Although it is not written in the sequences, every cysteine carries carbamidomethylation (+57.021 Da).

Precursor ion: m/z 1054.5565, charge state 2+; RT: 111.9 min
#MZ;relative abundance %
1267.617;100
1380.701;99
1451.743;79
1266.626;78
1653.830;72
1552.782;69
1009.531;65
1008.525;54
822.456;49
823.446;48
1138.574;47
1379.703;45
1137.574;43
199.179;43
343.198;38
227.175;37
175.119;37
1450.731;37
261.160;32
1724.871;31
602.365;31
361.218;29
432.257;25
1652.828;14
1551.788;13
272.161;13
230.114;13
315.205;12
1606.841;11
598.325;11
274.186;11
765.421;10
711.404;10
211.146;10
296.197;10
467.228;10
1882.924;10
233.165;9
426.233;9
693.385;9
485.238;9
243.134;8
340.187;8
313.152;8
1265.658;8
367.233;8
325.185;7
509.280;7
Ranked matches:
- ILSAATTALEEWGYGLASVR (confidence 0.99)
Mass error: +1.6 ppm
Matched intensity: 53%
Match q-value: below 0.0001
Measured neutral mass: 2107.098 Da
Order not fixed by the main ion series: S3-A5, G15-L16
Assigned peaks:
ion	m/z
y1	175.119
a2	199.179
b2	227.175
internal SAA	230.114
internal LE	243.134
internal LSA	272.161
y2	274.186
b3-H2O	296.197
internal LSAA	343.198
y3	361.218
b4-H2O	367.233
y4	432.257
y6	602.365
b8-H2O	711.404
y7	765.421
y8	822.456
y9	1008.525
y9 13C	1009.531
y10	1137.574
y10 13C	1138.574
y11	1266.626
y12	1379.703
y13	1450.731
y14	1551.788
y15	1652.828

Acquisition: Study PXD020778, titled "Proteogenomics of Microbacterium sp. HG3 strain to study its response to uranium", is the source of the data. The biological material was derived from Microbacterium sp. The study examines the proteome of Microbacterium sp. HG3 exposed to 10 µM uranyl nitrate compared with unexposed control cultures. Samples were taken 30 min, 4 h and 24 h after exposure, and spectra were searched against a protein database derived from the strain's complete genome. Experimental condition: strain: HG3. The peptides come from proteins digested with trypsin. For these measurements the instrument was Q Exactive HF.